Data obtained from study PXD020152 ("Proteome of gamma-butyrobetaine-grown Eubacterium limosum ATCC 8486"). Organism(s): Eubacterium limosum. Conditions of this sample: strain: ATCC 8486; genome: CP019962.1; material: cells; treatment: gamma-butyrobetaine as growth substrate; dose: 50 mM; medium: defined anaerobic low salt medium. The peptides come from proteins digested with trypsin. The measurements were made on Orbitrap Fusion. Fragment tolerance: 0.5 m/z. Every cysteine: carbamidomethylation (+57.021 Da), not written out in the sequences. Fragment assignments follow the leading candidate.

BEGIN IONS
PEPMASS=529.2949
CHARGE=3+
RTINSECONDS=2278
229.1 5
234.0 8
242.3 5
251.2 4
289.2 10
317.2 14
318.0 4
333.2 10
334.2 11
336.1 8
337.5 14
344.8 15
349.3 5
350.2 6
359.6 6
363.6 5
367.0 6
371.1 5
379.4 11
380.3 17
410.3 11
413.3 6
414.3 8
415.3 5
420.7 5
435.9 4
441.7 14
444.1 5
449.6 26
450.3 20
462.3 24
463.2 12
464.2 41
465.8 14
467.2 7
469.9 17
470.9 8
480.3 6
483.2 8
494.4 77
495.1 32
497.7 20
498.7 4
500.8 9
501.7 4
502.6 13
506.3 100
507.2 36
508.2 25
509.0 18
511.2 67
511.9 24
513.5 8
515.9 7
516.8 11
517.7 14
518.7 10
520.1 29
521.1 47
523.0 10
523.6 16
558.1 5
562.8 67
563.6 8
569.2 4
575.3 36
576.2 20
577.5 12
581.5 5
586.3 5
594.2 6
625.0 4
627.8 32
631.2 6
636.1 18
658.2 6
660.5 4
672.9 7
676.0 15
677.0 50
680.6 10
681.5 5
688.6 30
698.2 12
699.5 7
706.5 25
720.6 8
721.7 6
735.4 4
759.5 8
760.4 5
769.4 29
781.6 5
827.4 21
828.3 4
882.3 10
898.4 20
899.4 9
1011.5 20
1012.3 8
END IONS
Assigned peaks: 333.2 = y3; 344.8 = y6(2+); 380.3 = y7(2+); 414.3 = b7(2+); 449.6 = b8(2+); 462.3 = y4; 506.3 = b9(2+); 562.8 = b10(2+); 575.3 = y5; 627.8 = b11(2+); 672.9 = y12(2+); 677.0 = b12(2+); 720.6 = b13(2+); 759.5 = y7; 827.4 = b7; 828.3 = b7+i; 898.4 = b8; 899.4 = b8+i; 1011.5 = b9; 1012.3 = b9+i
Peptide call: IQVEDIEALLEVSK (prob. 0.99)
Chemical formula: C70H120N16O25 | Calculated monoisotopic mass: 1584.8611 Da | Matched intensity: 32% | Cleavages seen: 8 of 13 | Order not fixed by the main ion series: I1-Q2, V3-E7